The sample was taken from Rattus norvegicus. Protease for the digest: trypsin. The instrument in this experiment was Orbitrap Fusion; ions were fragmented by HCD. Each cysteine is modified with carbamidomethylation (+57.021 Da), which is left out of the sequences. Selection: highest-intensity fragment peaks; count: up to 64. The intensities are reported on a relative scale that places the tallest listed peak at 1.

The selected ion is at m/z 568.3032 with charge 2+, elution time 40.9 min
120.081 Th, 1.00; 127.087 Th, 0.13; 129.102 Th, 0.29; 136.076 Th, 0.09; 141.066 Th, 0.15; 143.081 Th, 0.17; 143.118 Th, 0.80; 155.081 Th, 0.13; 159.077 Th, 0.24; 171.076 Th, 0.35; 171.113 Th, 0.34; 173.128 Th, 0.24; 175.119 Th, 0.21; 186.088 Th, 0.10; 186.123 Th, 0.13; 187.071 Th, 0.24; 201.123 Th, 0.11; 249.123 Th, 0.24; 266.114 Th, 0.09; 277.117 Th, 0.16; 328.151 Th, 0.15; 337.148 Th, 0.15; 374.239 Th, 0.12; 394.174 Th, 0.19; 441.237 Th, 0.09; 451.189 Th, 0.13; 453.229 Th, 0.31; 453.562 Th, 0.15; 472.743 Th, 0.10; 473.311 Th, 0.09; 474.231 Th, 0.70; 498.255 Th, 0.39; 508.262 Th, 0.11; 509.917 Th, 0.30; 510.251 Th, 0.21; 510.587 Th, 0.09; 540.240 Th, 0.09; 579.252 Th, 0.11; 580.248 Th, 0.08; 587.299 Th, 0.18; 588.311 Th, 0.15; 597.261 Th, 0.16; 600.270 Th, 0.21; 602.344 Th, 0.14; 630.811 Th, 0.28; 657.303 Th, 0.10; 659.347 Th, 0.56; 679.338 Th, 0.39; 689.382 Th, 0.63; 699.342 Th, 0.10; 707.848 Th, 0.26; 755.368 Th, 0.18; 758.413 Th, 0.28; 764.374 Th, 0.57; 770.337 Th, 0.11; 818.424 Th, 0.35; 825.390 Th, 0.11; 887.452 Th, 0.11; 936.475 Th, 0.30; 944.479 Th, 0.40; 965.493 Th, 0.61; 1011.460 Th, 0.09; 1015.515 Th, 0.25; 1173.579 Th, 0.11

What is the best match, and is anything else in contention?
AVFESEVNLK, 0.99

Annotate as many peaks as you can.
120.081 is F immonium, 129.102 is y1-H2O, 143.118 is a2, 171.113 is b2, 374.239 is y3, 473.311 is y4, 602.344 is y5, 689.382 is y6, 818.424 is y7, 965.493 is y8

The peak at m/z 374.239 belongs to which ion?
The m/z 374.239 peak is y3, meaning the last 3 residues (NLK), charge 1+.